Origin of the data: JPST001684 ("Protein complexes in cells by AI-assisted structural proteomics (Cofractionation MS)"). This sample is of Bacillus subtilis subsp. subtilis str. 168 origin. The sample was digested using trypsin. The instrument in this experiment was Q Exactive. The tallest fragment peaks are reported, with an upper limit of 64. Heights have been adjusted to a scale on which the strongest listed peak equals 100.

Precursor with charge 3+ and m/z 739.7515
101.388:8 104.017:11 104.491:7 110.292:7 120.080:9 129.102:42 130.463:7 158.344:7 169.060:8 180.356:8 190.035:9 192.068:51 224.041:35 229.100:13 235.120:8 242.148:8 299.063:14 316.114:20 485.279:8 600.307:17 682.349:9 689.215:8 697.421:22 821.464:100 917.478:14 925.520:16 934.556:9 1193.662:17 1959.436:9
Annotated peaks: 821.464 y7, 934.556 y8 +I, 1193.662 y11 +GTT, 697.421 b6, 925.520 b8 +PM
Putative IDs: {"KNLIEVPMVGTTIPHEIIGR": "90%"}
Modifications: none
Mass error: -1.1 ppm
Explained intensity: 33%
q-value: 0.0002
Measured neutral mass: 2216.233 Da